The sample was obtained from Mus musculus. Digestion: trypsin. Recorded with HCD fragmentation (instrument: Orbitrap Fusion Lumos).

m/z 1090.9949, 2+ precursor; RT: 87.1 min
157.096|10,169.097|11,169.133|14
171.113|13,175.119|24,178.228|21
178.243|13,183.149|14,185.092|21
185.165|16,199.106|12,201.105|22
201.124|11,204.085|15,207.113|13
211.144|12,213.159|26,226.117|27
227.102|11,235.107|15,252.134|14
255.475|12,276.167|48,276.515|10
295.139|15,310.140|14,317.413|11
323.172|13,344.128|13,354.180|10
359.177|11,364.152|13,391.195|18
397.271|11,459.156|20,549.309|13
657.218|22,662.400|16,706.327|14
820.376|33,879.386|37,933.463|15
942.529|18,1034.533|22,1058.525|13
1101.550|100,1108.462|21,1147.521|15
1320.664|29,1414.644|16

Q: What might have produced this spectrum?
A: LVLPMDDS(ph)EPALNSLDDTR
Reliability: 99%
Next best: none close

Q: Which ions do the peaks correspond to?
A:
  175.119 y1+
  185.165 a2+
  213.159 b2+
  276.167 y2+
  344.128 int PMD
  391.195 y3+
  459.156 int PMDD
  706.327 y6+
  820.376 y7+
  879.386 y16-H3PO4++
  933.463 y8+
  1101.550 y10+
  1414.644 y13-H3PO4+

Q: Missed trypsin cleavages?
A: None.

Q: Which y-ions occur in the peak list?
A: y1, y2, y3, y6, y7, y8 and y10.

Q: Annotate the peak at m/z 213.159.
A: mz=213.159; ion=b2+; description=the first 2 residues (LV), charge 1+

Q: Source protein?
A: Sodium/hydrogen exchanger 6 (Slc9a6, A1L3P4), residues 680 to 698.